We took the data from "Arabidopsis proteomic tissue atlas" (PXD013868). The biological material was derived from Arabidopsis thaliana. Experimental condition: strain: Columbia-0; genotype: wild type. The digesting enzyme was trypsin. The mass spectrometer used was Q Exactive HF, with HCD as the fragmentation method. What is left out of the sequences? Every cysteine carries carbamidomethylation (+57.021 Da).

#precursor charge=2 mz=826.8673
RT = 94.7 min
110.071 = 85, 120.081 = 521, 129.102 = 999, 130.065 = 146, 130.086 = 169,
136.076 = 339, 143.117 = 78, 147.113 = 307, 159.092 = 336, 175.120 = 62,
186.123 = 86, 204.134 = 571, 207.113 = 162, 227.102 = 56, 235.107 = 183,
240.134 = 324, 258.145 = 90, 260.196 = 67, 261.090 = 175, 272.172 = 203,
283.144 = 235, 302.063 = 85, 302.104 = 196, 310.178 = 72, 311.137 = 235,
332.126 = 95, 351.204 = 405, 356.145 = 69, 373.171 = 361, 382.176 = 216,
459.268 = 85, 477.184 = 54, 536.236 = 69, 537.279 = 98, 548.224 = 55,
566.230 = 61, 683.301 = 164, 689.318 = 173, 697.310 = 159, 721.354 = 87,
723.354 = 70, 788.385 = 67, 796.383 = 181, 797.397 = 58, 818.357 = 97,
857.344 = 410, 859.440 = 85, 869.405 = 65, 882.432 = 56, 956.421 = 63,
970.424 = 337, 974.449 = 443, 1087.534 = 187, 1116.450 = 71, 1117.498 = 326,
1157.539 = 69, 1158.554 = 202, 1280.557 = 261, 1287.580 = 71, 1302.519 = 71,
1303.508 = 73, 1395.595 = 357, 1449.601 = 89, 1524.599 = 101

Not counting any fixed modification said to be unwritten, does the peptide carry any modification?
The answer is no.

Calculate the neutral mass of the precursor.
Multiplying (m/z − 1.00728) by 2 gives a neutral mass of 1651.720 Da.

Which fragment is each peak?
imm. F 120.08; y1-H2O 129.10; y1-NH3 130.09; imm. Y 136.08; y1 147.11; imm. W 159.09; y2-H2O 186.12; y2 204.13; b2-H2O 240.13; b2 258.15; int. YF-CO 283.14; int. YF 311.14; y3 351.20; b3-NH3 356.15; b3 373.17; b4 536.24; y4 537.28; b5 683.30; y5 697.31; b6 796.38; precursor-NH3^2 818.36; y6 857.34; b7 956.42; y7 970.42; b8 1116.45; y8 1117.50; y9 1280.56; b9 1302.52; y10 1395.60; b10 1449.60

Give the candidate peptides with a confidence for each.
KEDYFLCCWFGK, very high, 99%